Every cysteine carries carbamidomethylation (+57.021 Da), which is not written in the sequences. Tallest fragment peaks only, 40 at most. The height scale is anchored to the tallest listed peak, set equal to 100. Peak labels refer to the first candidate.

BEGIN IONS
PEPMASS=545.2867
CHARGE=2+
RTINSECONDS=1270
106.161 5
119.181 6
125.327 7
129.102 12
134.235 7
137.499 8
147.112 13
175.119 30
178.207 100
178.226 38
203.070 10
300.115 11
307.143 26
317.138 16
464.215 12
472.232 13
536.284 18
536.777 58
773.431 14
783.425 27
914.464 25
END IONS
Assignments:
mz,ion
129.102,y_1-H2O
147.112,y_1
307.143,y_2
317.138,b_2
472.232,b_7++
536.284,p-H2O++
773.431,y_6
783.425,b_6
Best candidate: CRPKLQCK
Confidence: 0.90
Modifications: only the fixed ones
Molecular formula: C44H80N16O12S2
Calculated monoisotopic mass: 1088.5583 Da
Matched intensity: 30%
Bonds covered: 3 of 7
From protein: Fibulin-1 (FBLN1, F6PLV7)
Position in protein: 288-295
Species: Macaca mulatta
Measured neutral mass: 1088.559 Da

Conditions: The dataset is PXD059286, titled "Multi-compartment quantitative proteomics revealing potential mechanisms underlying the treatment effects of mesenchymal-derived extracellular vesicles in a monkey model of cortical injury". Sample: Macaca mulatta. Recorded for this sample: material: depleted plasma; health: cortical injury of primary motor cortex; time: 14 days after injury (before second infusion). enzyme=trypsin. For these measurements the instrument was Orbitrap Fusion Lumos and fragmentation was done by HCD.